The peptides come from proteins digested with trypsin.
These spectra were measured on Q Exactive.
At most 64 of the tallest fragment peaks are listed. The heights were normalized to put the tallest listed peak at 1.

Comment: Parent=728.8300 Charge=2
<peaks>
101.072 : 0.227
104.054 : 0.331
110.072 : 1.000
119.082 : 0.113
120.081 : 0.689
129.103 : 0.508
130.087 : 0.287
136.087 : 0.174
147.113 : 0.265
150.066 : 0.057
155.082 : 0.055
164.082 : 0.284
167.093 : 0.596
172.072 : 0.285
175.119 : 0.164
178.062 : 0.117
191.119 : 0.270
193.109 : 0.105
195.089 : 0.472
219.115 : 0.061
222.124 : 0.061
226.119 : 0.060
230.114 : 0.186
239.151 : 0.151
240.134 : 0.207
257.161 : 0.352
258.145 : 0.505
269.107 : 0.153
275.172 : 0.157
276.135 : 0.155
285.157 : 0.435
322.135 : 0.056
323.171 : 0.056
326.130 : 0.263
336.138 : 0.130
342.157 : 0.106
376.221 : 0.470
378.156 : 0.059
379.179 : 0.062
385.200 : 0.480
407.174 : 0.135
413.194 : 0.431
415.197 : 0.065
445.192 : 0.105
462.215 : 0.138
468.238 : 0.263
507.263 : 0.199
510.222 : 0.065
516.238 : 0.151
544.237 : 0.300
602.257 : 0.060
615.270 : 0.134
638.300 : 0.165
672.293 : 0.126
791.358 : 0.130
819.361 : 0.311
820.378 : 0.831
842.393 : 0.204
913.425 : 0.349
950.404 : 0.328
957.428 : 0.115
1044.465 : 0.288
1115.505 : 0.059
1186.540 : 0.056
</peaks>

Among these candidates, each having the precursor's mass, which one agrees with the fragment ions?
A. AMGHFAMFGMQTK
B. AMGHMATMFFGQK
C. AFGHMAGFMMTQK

Pick C, AFGHMAGFMMTQK. The b and y ion matches total 8 for A, 2 for B and 16 for C.

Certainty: very strong
Peaks accounted for:
- 101.072: imm Q
- 104.054: imm M
- 110.072: imm H
- 120.081: imm F
- 129.103: y1-H2O
- 130.087: y1-NH3
- 147.113: y1
- 167.093: internal GH-CO
- 191.119: a2
- 195.089: internal GH
- 219.115: b2
- 230.114: internal TQ
- 257.161: y2-H2O
- 258.145: y2-NH3
- 269.107: internal HM
- 275.172: y2
- 276.135: b3
- 326.130: internal GHM
- 336.138: internal GFM
- 342.157: internal FGH
- 376.221: y3
- 385.200: a4
- 407.174: internal MAGF
- 413.194: b4
- 507.263: y4
- 516.238: a5
- 544.237: b5
- 615.270: b6
- 638.300: y5
- 672.293: b7
- 819.361: b8
- 842.393: y7
- 913.425: y8
- 950.404: b9
- 1044.465: y9